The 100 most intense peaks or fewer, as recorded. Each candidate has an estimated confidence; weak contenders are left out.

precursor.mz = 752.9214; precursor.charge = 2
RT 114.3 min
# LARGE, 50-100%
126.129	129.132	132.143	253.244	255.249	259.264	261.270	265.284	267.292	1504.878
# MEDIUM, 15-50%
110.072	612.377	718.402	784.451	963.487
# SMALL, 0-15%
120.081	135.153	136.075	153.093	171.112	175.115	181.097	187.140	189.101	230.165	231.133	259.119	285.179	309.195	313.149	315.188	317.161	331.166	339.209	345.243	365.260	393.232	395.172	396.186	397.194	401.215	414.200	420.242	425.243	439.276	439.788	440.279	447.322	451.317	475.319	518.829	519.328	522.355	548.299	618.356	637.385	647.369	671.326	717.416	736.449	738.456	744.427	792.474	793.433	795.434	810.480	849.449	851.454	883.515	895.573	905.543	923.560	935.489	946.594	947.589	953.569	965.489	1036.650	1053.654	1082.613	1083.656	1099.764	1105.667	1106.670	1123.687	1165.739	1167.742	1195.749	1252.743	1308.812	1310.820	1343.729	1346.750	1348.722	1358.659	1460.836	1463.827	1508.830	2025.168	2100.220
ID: [+304.2071]-GIHPTIISESF
Reliability: uncertain, 60%
Close rivals: other, uncertain, 40%
Precursor neutral mass: 1503.828 Da
Fragment ions:
110.072: immonium H
120.081: immonium F
126.129: tag reporter
129.132: tag reporter
132.143: tag reporter
135.153: tag reporter
447.322: a2+
475.319: b2+
518.829: b7++
612.377: b3+
792.474: b5-H2O+
810.480: b5+
895.573: a6+
905.543: b6-H2O+
923.560: b6+
1036.650: b7+
1105.667: b8-H2O+
1106.670: b8-H2O+ iso1
1123.687: b8+
1252.743: b9+

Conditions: Origin (species): Cricetulus griseus. The sample: run type: fraction series; strain: CHO-K1 GS; material: cells; extract: tryptic peptides, high pH reversed-phase fraction; fraction: fraction 3. Proteolysis: trypsin. Which instrument? timsTOF Pro.